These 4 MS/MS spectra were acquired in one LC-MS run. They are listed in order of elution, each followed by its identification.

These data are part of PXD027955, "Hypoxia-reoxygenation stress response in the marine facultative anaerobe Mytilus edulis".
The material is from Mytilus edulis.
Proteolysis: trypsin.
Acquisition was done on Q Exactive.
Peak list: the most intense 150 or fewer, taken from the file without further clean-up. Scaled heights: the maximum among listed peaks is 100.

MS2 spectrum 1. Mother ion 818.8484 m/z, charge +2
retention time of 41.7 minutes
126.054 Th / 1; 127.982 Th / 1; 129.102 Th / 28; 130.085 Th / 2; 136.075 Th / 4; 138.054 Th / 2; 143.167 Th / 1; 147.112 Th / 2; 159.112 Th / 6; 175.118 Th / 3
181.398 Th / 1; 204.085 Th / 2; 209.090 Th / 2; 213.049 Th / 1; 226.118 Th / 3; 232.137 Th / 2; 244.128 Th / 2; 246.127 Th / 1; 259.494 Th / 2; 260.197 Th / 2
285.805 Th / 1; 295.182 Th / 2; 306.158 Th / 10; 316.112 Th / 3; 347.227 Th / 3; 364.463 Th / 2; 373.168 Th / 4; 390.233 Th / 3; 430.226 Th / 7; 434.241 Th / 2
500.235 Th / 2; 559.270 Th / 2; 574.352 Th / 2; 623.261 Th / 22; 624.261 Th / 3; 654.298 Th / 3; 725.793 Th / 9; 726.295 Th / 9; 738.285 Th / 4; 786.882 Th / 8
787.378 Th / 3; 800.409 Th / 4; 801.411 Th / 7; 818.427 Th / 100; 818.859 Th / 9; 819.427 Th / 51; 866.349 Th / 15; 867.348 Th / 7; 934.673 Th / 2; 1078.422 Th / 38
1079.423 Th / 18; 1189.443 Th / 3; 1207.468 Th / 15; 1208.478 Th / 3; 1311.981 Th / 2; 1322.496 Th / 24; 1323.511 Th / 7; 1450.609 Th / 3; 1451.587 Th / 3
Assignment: SVKDEPDQN[+0.9840]GMEMR
Reliability: almost certain
Modified residues: deamidation on N9
Error: -2.8 ppm
Backbone bonds with an ion: 9 of 13
Taxon: Mytilus edulis
Observed mass: 1635.682 Da
Peak identities: 1078.422: y9; 1322.496: y11; 623.261: y5; 1079.423: y9 isotope; 866.349: y7; 1207.468: y10; 306.158: y2; 726.295: y12(2+) isotope; 725.793: y12(2+); 430.226: b4; 867.348: y7 isotope; 159.112: a2; 373.168: int(KDE); 738.285: y6; 1189.443: y10-H2O; 175.118: y1; 1208.478: y10 isotope; 624.261: y5 isotope; 1450.609: y12; 559.270: b5; 244.128: int(KD)

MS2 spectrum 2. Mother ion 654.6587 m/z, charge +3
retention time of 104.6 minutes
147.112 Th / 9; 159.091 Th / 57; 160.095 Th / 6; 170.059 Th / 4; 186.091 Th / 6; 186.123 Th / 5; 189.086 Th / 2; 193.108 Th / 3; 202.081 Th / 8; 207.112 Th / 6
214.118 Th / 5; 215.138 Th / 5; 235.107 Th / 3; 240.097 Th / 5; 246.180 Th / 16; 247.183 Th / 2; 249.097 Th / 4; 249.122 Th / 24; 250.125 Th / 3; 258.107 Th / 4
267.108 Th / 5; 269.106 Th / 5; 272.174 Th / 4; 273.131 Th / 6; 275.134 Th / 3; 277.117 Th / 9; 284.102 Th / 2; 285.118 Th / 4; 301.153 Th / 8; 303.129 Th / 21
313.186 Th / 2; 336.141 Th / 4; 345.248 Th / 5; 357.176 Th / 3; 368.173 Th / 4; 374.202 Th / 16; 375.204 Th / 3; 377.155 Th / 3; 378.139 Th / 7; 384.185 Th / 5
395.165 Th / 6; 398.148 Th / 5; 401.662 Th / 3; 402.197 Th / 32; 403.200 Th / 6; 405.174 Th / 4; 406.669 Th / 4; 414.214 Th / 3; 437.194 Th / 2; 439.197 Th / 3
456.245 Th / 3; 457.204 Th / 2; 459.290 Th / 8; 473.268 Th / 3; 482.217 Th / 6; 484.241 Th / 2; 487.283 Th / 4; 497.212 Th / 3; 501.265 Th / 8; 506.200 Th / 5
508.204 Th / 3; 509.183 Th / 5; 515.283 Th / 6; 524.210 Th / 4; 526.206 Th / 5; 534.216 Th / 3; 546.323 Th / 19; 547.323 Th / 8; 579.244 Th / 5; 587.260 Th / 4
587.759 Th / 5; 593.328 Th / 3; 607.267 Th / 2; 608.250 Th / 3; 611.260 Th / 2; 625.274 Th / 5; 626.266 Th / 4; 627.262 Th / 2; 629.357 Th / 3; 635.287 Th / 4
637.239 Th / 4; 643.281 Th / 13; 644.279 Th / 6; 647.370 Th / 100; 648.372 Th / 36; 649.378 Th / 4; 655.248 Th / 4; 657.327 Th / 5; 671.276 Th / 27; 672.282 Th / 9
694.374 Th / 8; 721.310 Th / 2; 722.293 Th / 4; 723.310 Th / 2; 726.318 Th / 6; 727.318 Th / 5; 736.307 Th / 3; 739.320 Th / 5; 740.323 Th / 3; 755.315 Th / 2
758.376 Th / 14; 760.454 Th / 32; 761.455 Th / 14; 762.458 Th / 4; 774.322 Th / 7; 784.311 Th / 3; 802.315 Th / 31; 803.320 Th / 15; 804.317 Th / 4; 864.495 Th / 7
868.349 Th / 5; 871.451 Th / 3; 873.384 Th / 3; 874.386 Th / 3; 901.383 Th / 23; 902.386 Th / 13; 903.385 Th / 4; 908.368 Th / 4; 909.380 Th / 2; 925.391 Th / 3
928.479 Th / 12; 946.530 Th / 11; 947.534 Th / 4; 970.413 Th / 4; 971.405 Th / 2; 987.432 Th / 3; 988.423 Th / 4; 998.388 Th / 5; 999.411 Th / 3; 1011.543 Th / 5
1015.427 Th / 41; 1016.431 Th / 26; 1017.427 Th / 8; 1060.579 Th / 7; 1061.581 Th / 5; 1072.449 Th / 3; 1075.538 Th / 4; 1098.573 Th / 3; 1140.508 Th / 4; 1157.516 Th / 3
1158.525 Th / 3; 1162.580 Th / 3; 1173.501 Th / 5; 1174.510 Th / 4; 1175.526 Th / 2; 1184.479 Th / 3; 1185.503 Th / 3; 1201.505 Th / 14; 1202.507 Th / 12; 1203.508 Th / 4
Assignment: FEQEHMVNWITSNVVK picked at isotope +1
Reliability: almost certain
Modified residues: none
Backbone bonds with an ion: 14 of 15
Taxon: Mytilus edulis
Observed mass: 1960.954 Da (M+1 peak)
Peak identities: 647.370: y6; 159.091: imm W; 1015.427: b8; 648.372: y6 isotope; 760.454: y7; 402.197: int(TSNV); 802.315: b6; 671.276: b5; 1016.431: b8 isotope; 249.122: a2; 901.383: b7; 303.129: int(TSN); 546.323: y5; 246.180: y2; 803.320: b6 isotope; 761.455: y7 isotope; 1201.505: b9; 643.281: a5; 902.386: b7 isotope; 1202.507: b9 isotope; 946.530: y8; 672.282: b5 isotope; 277.117: b2; 147.112: y1; 547.323: y5 isotope; 202.081: int(SN); 1017.427: b8 2nd isotope; 459.290: y4; 774.322: a6; 1060.579: y9; 395.165: int(QEH); 644.279: a5 isotope; 403.200: int(TSNV) isotope; 482.217: int(HMVN); 160.095: imm W isotope; 269.106: int(HM); 214.118: int(VN); 526.206: int(QEHM); 186.123: int(VN-CO); 1061.581: y9 isotope; 267.108: int(EH); 345.248: y3; 240.097: int(EQ-H2O); 398.148: int(EHM); 215.138: int(IT); 947.534: y8 isotope; 405.174: b3; 336.141: b5(2+); 903.385: b7 2nd isotope; 524.210: int(EQEH); 285.118: int(TSN-H2O); 649.378: y6 2nd isotope; 368.173: int(HMV); 762.458: y7 2nd isotope; 804.317: b6 2nd isotope; 1203.508: b9 2nd isotope; 258.107: int(EQ); 249.097: int(EH-H2O); 987.432: a8; 873.384: a7; 377.155: int(QEH-H2O); 534.216: b4; 629.357: y6-H2O; 250.125: a2 isotope; 1184.479: b9-NH3; 784.311: b6-H2O; 401.662: b6(2+); 414.214: int(NWI); 874.386: a7 isotope; 313.186: int(NVV); 189.086: int(TS); 247.183: y2 isotope

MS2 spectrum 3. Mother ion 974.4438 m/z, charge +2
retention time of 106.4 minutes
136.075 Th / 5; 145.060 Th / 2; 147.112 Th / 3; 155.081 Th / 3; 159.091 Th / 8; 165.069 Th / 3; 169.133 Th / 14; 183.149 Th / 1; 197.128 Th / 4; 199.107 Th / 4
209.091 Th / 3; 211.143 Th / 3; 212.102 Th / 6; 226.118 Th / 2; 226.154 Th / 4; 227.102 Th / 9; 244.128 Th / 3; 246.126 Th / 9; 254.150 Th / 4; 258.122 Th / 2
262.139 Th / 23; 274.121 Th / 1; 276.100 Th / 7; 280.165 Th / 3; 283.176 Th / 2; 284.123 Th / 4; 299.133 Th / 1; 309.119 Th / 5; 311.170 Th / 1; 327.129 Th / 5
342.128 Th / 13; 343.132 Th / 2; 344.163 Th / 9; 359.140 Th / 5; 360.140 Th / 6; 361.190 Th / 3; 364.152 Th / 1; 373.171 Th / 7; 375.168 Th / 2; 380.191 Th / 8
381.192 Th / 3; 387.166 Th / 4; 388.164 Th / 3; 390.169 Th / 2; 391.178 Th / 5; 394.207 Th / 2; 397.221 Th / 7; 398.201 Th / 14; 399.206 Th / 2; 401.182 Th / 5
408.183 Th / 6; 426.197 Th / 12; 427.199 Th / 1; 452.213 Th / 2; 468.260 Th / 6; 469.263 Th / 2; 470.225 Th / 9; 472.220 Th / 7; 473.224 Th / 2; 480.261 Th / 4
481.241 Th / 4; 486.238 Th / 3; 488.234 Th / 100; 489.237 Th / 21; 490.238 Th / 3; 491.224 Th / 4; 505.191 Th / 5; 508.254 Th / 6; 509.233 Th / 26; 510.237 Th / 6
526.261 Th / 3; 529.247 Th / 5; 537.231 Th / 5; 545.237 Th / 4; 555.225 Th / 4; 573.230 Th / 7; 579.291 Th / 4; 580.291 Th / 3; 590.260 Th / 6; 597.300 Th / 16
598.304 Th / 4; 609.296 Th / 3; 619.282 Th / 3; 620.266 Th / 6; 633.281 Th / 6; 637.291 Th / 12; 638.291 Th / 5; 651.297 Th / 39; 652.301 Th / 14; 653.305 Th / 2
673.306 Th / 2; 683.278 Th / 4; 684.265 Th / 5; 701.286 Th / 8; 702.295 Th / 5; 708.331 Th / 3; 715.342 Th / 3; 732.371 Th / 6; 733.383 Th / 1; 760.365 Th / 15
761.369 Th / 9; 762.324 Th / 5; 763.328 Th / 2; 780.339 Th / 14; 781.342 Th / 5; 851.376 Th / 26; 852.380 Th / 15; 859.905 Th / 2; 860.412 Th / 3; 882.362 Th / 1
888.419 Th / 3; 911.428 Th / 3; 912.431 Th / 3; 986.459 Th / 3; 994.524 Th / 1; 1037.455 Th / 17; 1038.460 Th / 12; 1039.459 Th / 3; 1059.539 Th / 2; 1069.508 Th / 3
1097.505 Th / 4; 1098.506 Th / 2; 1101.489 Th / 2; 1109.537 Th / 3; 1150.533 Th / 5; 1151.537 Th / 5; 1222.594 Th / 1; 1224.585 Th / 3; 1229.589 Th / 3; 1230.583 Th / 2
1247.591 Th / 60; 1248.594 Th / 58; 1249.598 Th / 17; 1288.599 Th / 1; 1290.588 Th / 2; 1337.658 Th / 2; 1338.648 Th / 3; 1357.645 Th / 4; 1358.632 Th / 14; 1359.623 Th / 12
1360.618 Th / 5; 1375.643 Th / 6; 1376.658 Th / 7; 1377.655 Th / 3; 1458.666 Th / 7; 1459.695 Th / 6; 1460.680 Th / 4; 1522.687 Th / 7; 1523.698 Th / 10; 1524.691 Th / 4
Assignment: N[+0.9840]GGPVM[+15.9949]QPLWAEYPEDK
Reliability: almost certain
Modified residues: deamidation on N1 and oxidation on M6
Error: +0.5 ppm
Backbone bonds with an ion: 15 of 16
Taxon: Mytilus edulis
Observed mass: 1946.873 Da
Peak identities: 488.234: y4; 1247.591: y10; 1248.594: y10 isotope; 651.297: y5; 509.233: b6-CH4SO; 851.376: y7; 262.139: y2; 489.237: y4 isotope; 1037.455: y8; 1249.598: y10 2nd isotope; 597.300: int(PLWAE); 852.380: y7 isotope; 760.365: int(PLWAEY); 780.339: y6; 1358.632: y11-NH3; 169.133: int(PV-CO); 398.201: a5; 652.301: y5 isotope; 342.128: int(PED); 1038.460: y8 isotope; 426.197: b5; 637.291: b7-CH4SO; 1523.698: y12 isotope; 761.369: int(PLWAEY) isotope; 227.102: int(PE); 470.225: y4-H2O; 344.163: int(PVM[+15.9949]); 701.286: b7; 159.091: imm W; 276.100: int(M[+15.9949]Q); 472.220: int(PVM[+15.9949]Q); 1522.687: y12; 397.221: int(PLW); 573.230: b6; 1376.658: y11 isotope; 373.171: y3-H2O; 1375.643: y11; 633.281: y5-H2O; 468.260: int(PLWA); 212.102: int(GGP); 510.237: b6-CH4SO isotope; 408.183: b5-H2O; 781.342: y6 isotope; 762.324: y6-H2O; 1150.533: y9; 1151.537: y9 isotope; 309.119: b4-H2O; 684.265: b7-NH3; 391.178: y3; 505.191: int(YPED); 327.129: b4; 638.291: b7-CH4SO isotope; 702.295: b7 isotope; 401.182: int(GPVM[+15.9949]); 136.075: imm Y; 598.304: int(PLWAE) isotope; 197.128: int(PV); 1097.505: b10; 555.225: b6-H2O; 254.150: int(GPV); 1357.645: y11-H2O; 545.237: a6; 1524.691: y12 2nd isotope; 387.166: int(WAE); 199.107: int(PE-CO); 683.278: b7-H2O; 244.128: y2-H2O; 155.081: int(GP); 147.112: y1; 490.238: y4 2nd isotope; 860.412: y14(2+) isotope; 1039.459: y8 2nd isotope; 1377.655: y11 2nd isotope; 1069.508: a10; 209.091: int(PE-H2O); 486.238: int(M[+15.9949]QPL); 1229.589: y10-H2O; 211.143: int(PL); 888.419: y15(2+); 912.431: b9 isotope; 911.428: b9; 226.118: int(QP); 653.305: y5 2nd isotope; 145.060: a2; 1098.506: b10 isotope; 343.132: int(PED) isotope; 469.263: int(PLWA) isotope; 375.168: int(VM[+15.9949]Q); 258.122: int(WA); 763.328: y6-H2O isotope; 399.206: a5 isotope; 473.224: int(PVM[+15.9949]Q) isotope; 1230.583: y10-H2O isotope; 859.905: y14(2+); 299.133: a4; 183.149: int(PL-CO); 364.152: int(AEY); 311.170: int(GGPV); 427.199: b5 isotope

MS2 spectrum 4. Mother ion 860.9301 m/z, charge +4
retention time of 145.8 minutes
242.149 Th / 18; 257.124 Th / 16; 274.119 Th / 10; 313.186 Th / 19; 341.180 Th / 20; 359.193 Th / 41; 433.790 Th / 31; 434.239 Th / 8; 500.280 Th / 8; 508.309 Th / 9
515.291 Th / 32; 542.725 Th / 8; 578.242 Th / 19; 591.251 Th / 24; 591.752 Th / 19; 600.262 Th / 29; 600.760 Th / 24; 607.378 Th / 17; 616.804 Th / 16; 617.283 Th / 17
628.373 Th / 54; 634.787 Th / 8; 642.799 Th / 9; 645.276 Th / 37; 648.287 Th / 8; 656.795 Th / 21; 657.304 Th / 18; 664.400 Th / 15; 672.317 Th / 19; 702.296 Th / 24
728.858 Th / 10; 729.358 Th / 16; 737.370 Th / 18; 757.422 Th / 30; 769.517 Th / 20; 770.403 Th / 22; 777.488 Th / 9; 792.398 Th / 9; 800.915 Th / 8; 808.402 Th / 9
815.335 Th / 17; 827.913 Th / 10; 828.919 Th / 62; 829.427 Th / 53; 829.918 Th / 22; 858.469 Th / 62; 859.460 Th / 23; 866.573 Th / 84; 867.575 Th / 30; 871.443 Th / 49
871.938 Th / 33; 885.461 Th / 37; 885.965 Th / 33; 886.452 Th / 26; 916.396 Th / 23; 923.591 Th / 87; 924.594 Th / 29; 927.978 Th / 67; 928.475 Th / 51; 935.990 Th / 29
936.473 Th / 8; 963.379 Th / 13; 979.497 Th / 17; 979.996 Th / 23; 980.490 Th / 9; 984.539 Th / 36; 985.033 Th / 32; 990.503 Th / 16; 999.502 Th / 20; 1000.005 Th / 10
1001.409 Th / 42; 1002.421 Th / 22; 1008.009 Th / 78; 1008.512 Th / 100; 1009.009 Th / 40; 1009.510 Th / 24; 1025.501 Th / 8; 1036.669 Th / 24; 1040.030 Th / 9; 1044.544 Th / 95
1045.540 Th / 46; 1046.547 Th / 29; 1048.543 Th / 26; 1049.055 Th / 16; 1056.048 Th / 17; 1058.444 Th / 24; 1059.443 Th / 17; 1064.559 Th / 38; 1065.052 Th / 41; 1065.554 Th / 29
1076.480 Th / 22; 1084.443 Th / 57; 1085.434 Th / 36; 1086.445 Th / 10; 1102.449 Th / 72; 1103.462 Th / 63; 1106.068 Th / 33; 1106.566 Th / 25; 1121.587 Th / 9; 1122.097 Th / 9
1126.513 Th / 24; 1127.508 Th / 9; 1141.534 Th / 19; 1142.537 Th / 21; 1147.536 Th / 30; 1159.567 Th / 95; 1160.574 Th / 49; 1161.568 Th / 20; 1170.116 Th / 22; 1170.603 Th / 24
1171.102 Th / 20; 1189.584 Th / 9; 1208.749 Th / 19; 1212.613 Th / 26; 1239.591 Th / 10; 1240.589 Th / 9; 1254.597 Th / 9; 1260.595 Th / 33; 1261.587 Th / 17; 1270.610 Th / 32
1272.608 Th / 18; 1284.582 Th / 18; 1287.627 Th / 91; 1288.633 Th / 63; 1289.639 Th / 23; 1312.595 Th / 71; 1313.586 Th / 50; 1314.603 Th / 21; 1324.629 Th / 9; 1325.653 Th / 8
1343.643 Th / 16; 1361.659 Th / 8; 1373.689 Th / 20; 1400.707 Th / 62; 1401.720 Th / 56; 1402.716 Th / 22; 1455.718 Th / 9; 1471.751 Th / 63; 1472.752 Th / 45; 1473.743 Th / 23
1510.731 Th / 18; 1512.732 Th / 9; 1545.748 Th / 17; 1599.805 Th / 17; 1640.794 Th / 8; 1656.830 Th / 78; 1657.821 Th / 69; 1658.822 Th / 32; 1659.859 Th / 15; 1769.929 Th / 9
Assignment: WSYAHGPSDTPLLGSTIGQALQDWTELRPDK picked at isotope +1
Reliability: almost certain
Modified residues: none
Backbone bonds with an ion: 23 of 30
Observed mass: 3439.691 Da (M+1 peak)
Peak identities: 1008.512: y18(2+) isotope; 1159.567: y9; 1044.544: y8; 1287.627: y10; 1008.009: y18(2+); 1656.830: y14; 1102.449: b10; 1312.595: b12; 1657.821: y14 isotope; 1288.633: y10 isotope; 1471.751: y12; 1103.462: b10 isotope; 858.469: y7; 1400.707: y11; 828.919: y14(2+); 1084.443: b10-H2O; 1401.720: y11 isotope; 628.373: y5; 829.427: y14(2+) isotope; 1160.574: y9 isotope; 1045.540: y8 isotope; 1472.752: y12 isotope; 1001.409: b9; 1065.052: y19(2+) isotope; 359.193: y3; 1009.009: y18(2+) 2nd isotope; 1064.559: y19(2+); 885.461: y15(2+); 645.276: b5; 885.965: y15(2+) isotope; 1270.610: y10-NH3; 515.291: y4; 1658.822: y14 2nd isotope; 757.422: y6; 1065.554: y19(2+) 2nd isotope; 600.262: b11(2+); 935.990: y16(2+); 1046.547: y8 2nd isotope; 1009.510: y18(2+) 3rd isotope; 702.296: b6; 591.251: b11-H2O(2+); 600.760: b11(2+) isotope; 979.996: y17(2+) isotope; 1473.743: y12 2nd isotope; 1289.639: y10 2nd isotope; 1002.421: b9 isotope; 1402.716: y11 2nd isotope; 656.795: b12(2+); 1142.537: y9-NH3; 341.180: y3-H2O; 1161.568: y9 2nd isotope; 999.502: y18-NH3(2+); 591.752: b11-H2O(2+) isotope; 313.186: int(QAL); 242.149: int(LQ); 1599.805: y13; 617.283: a5; 1056.048: y19-NH3(2+); 979.497: y17(2+); 257.124: int(GQA); 1000.005: y18-NH3(2+) isotope; 274.119: b2; 1189.584: b23-H2O(2+); 792.398: y29(4+); 980.490: y17(2+) 2nd isotope; 1769.929: y15; 500.280: int(TELR); 542.725: b10-H2O(2+)